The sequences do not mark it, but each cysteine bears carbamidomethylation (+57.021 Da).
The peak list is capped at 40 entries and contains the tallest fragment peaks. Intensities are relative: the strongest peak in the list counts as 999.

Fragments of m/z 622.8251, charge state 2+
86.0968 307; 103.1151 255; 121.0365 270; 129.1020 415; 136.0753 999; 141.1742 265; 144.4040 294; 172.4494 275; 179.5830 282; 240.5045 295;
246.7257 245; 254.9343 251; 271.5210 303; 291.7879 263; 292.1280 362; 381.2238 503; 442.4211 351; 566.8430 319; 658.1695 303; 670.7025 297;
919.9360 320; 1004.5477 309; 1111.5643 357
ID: YQVSWSLPHK [low]
Precursor neutral mass: 1243.636 Da
Fragment ions:
86.0968 imm. L/I
129.1020 y1-H2O
136.0753 imm. Y
292.1280 b2
381.2238 y3

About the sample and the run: The sample was prepared from Sparus aurata. Sample details: material: liver; trial: net handling; time: 45 days. The protease used was trypsin. Mass spectrometer: Q Exactive.